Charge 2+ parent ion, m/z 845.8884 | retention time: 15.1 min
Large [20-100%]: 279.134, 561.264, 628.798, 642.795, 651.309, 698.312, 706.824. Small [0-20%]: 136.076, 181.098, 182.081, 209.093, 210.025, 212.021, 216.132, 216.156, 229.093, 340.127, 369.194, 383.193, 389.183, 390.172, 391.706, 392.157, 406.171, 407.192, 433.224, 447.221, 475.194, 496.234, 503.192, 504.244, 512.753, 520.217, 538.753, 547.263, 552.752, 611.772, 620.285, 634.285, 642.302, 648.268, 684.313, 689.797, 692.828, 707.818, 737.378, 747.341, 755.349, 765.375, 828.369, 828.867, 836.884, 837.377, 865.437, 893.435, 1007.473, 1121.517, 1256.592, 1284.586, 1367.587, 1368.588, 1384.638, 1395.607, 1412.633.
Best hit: ASR[+28.0313]GGGNHQNNYQPY
Certainty: 80%
Could also be: something unlisted (20%)
Measured neutral mass: 1689.762 Da
Ions assigned:
182.081 → y(1)
279.134 → y(2)
407.192 → y(3)
765.375 → b(8)
383.193 → b(8)²⁺
893.435 → b(9)
447.221 → b(9)²⁺
1007.473 → b(10)
504.244 → b(10)²⁺
1121.517 → b(11)
561.264 → b(11)²⁺
1284.586 → b(12)
642.795 → b(12)²⁺
1412.633 → b(13)
706.824 → b(13)²⁺
755.349 → b(14)²⁺
389.183 → y(3)-H2O
552.752 → b(11)-NH3²⁺
634.285 → b(12)-NH3²⁺
1395.607 → b(13)-NH3
698.312 → b(13)-NH3²⁺
737.378 → a(8)
865.437 → a(9)
1256.592 → a(12)
1384.638 → a(13)
836.884 → precursor-H2O²⁺
837.377 → precursor-NH3²⁺
229.093 → NN internal
392.157 → NNY internal
406.171 → NYQ internal
520.217 → QNNY internal
136.076 → imm Y

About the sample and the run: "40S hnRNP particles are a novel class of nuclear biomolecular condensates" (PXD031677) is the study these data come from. The sample under study is from Homo sapiens. Proteolysis was carried out with trypsin.